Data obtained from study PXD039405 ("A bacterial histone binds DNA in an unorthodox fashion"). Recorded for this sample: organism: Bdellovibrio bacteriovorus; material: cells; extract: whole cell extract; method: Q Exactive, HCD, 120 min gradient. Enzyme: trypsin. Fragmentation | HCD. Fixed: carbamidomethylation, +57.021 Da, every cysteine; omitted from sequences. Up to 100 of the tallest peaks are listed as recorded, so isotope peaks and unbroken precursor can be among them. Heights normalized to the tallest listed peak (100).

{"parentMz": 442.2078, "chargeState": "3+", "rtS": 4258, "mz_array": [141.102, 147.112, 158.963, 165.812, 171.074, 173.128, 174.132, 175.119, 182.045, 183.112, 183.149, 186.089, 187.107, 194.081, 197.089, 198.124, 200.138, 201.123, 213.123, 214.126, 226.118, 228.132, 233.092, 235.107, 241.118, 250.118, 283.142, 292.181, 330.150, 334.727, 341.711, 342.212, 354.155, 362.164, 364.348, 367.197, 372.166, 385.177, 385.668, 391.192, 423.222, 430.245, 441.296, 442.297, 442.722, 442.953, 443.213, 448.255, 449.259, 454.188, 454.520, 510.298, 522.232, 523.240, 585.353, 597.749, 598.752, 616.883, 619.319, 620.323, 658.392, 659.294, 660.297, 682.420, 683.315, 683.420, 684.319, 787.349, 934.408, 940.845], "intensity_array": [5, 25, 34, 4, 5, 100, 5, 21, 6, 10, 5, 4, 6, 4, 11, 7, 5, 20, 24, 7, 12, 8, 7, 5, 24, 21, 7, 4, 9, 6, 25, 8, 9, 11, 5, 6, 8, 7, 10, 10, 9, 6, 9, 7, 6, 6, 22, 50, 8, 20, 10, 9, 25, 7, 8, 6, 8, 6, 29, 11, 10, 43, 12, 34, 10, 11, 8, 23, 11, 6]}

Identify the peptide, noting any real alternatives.
LNYFQHMTDR
Match probability: 99%

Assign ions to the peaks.
- 175.119: y1
- 522.232: y4
- 659.294: y5
- 330.150: y5++
- 787.349: y6
- 228.132: b2
- 391.192: b3
- 934.408: b7
- 385.177: y6-H2O++
- 385.668: y6-NH3++
- 597.749: y9-NH3++
- 200.138: a2
- 523.240: y4 iso1
- 660.297: y5 iso1

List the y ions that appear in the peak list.
y1, y4, y5 and y6.

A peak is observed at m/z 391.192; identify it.
m/z 391.192 represents b3, namely the first 3 residues (LNY), charge 1+.